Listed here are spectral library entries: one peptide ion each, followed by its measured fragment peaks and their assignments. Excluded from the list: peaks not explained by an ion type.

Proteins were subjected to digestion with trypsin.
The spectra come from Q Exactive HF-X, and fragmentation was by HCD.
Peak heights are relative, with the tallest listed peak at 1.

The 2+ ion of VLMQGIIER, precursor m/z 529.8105
• 104.055 : 0.229 <immonium M>
• 175.121 : 0.397 <y1+>
• 185.167 : 0.877 <a2+>
• 213.162 : 0.645 <b2+>
• 417.251 : 0.103 <y3+>
• 423.738 : 0.090 <y7++>
• 587.358 : 0.592 <y5+>
• 698.390 : 0.130 <y6-NH3+>
• 715.418 : 0.435 <y6+>
• 846.464 : 1.000 <y7+>
• 959.545 : 0.106 <y8+>
Confidence: high, 99%

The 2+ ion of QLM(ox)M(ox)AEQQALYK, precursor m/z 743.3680
• 101.073 : 0.081 <a1+>
• 129.104 : 0.228 <y1-H2O+>
• 130.088 : 0.175 <y1-NH3+>
• 136.077 : 0.263 <immonium Y>
• 147.115 : 0.492 <y1+>
• 214.158 : 0.389 <a2+>
• 224.141 : 0.104 <b2-H2O+>
• 242.153 : 0.211 <b2+>
• 295.081 : 0.080 <int M(ox)M(ox)>
• 310.180 : 0.843 <y2+>
• 372.163 : 0.839 <b3-NH3+>
• 389.190 : 0.109 <b3+>
• 423.266 : 0.299 <y3+>
• 494.303 : 0.228 <y4+>
• 519.202 : 0.376 <b4-NH3+>
• 590.237 : 0.150 <b5-NH3+>
• 590.794 : 0.118 <y10-CH4SO++>
• 622.369 : 0.153 <y5+>
• 622.794 : 0.223 <y10++>
• 711.372 : 0.077 <p-CH4SO++>
• 719.284 : 0.092 <b6-NH3+>
• 733.391 : 0.103 <y6-NH3+>
• 734.362 : 1.000 <p-H2O++>
• 750.424 : 0.271 <y6+>
• 879.470 : 0.422 <y7+>
• 950.507 : 0.436 <y8+>
• 1046.438 : 0.129 <b9-NH3+>
• 1180.583 : 0.153 <y10-CH4SO+>
• 1244.582 : 0.127 <y10+>
Confidence: high, 99%

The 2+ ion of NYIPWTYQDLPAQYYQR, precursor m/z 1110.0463
• 136.077 : 0.095 <immonium Y>
• 159.094 : 0.073 <immonium W>
• 175.121 : 0.145 <y1+>
• 250.122 : 0.828 <a2+>
• 256.149 : 0.205 <int PW-CO>
• 278.117 : 1.000 <b2+>
• 284.143 : 0.426 <int PW>
• 303.181 : 0.068 <y2+>
• 367.180 : 0.101 <int PWT-H2O>
• 373.191 : 0.091 <b3-H2O+>
• 374.174 : 0.065 <b3-NH3+>
• 385.192 : 0.303 <int PWT>
• 391.202 : 0.831 <b3+>
• 466.248 : 0.113 <y3+>
• 548.259 : 0.076 <int PWTY>
• 629.310 : 0.153 <y4+>
• 676.319 : 0.096 <int PWTYQ>
• 757.375 : 0.086 <y5+>
• 791.343 : 0.180 <int PWTYQD>
• 866.424 : 0.104 <y13++>
• 905.945 : 0.089 <y14-H2O++>
• 906.441 : 0.182 <y14-NH3++>
• 914.948 : 0.475 <y14++>
• 915.448 : 0.685 <y14++ 13C>
• 925.464 : 0.946 <y7+>
• 971.495 : 0.068 <y15++>
• 971.992 : 0.119 <y15++ 13C>
• 1038.548 : 0.325 <y8+>
• 1153.577 : 0.236 <y9+>
• 1281.640 : 0.203 <y10+>
• 1444.709 : 0.248 <y11+>
• 1545.760 : 0.241 <y12+>
• 1828.899 : 0.408 <y14+>
Confidence: high, 99%

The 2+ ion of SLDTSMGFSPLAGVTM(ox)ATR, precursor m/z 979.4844
• 120.082 : 0.053 <immonium F>
• 173.131 : 0.159 <a2+>
• 175.122 : 0.091 <y1+>
• 201.126 : 0.169 <b2+>
• 217.085 : 0.136 <int DT>
• 229.121 : 0.048 <int LD>
• 276.170 : 0.049 <y2+>
• 316.154 : 0.145 <b3+>
• 347.209 : 0.062 <y3+>
• 399.193 : 0.061 <b4-H2O+>
• 417.205 : 0.127 <b4+>
• 486.226 : 0.215 <b5-H2O+>
• 516.784 : 0.054 <y10++>
• 595.294 : 0.212 <y5+>
• 617.265 : 0.096 <b6-H2O+>
• 635.281 : 0.054 <b6+>
• 674.289 : 0.122 <b7-H2O+>
• 687.386 : 0.111 <y7-CH4SO+>
• 692.303 : 0.055 <b7+>
• 751.386 : 0.297 <y7+>
• 758.426 : 0.059 <y8-CH4SO+>
• 821.364 : 0.073 <b8-H2O+>
• 822.427 : 0.178 <y8+>
• 839.379 : 0.049 <b8+>
• 908.391 : 0.064 <b9-H2O+>
• 926.405 : 0.063 <b9+>
• 935.509 : 0.064 <y9+>
• 968.563 : 0.388 <y10-CH4SO+>
• 970.484 : 0.047 <p-H2O++>
• 1032.563 : 1.000 <y10+>
• 1055.597 : 0.299 <y11-CH4SO+>
• 1119.596 : 0.690 <y11+>
• 1202.671 : 0.092 <y12-CH4SO+>
• 1259.689 : 0.246 <y13-CH4SO+>
• 1266.671 : 0.206 <y12+>
• 1323.688 : 0.540 <y13+>
• 1454.728 : 0.146 <y14+>
Confidence: high, 99%

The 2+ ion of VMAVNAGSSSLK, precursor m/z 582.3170
• 104.055 : 0.079 <immonium M>
• 129.104 : 0.377 <y1-H2O+>
• 130.088 : 0.059 <y1-NH3+>
• 143.120 : 0.238 <int AV-CO>
• 147.115 : 0.126 <y1+>
• 171.115 : 0.098 <int AV>
• 186.089 : 0.043 <int NA>
• 201.127 : 0.045 <int SL>
• 203.088 : 0.101 <int MA>
• 203.124 : 1.000 <a2+>
• 216.101 : 0.053 <int AGS>
• 231.119 : 0.699 <b2+>
• 285.161 : 0.063 <int AVN>
• 302.157 : 0.555 <b3+>
• 347.233 : 0.047 <y3+>
• 434.268 : 0.056 <y4+>
• 521.301 : 0.055 <y5+>
• 578.323 : 0.278 <y6+>
• 649.361 : 0.225 <y7+>
• 746.379 : 0.064 <y8-NH3+>
• 763.404 : 0.664 <y8+>
• 862.476 : 0.323 <y9+>
• 916.487 : 0.041 <y10-NH3+>
• 933.512 : 0.797 <y10+>
• 1064.555 : 0.116 <y11+>
Confidence: high, 99%